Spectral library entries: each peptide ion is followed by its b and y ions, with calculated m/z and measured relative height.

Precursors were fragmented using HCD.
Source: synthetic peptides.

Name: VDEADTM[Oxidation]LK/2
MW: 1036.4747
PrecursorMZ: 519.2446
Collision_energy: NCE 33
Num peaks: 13
147.113 20 y1
215.103 100 b2
260.197 19 y2
312.157 2 y5^2+
344.145 19 b3
407.232 24 y3
415.182 2 b4
508.280 51 y4
530.209 2 b5
623.307 54 y5
694.344 71 y6
823.387 70 y7
938.414 95 y8

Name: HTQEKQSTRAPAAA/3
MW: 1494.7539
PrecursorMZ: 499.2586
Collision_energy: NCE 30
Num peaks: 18
161.092 40 y2
239.114 22 b2
329.182 6 y4
367.172 5 b3
376.688 12 b6^2+
436.733 4 y9^2+
496.215 22 b4
500.780 5 y10^2+
556.320 5 y6
584.297 19 b10^2+
624.310 21 b5
629.331 5 y12^2+
657.368 11 y7
668.342 100 b12^2+
679.855 22 y13^2+
703.860 76 b13^2+
744.400 40 y8
872.458 15 y9

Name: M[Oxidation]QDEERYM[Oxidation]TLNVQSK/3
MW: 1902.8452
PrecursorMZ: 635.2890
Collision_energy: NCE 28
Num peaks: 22
147.113 5 y1
234.145 15 y2
276.101 18 b2
362.203 5 y3
391.128 7 b3
403.161 2 b6^2+
461.272 5 y4
484.693 2 b7^2+
520.171 2 b4
558.210 5 b8^2+
575.315 18 y5
608.734 3 b9^2+
628.327 11 y10^2+
688.399 8 y6
692.848 21 y11^2+
722.298 7 b11^2+
757.369 33 y12^2+
771.832 5 b12^2+
789.446 13 y7
814.883 100 y13^2+
878.912 16 y14^2+
936.482 2 y8

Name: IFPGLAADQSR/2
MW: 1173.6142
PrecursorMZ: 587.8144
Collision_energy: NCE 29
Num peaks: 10
261.160 6 b2
390.210 4 y3
457.738 100 y9^2+
505.237 3 y4
531.272 6 y10^2+
576.274 10 y5
647.311 16 y6
760.395 6 y7
817.416 13 y8
914.469 33 y9

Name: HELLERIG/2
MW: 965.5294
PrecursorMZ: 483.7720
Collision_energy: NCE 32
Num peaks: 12
189.123 2 y2
267.109 52 b2
345.224 10 y3
380.193 7 b3
389.714 8 b6^2+
446.256 2 b7^2+
474.267 9 y4
493.277 4 b4
587.351 24 y5
622.320 2 b5
700.435 100 y6
829.478 91 y7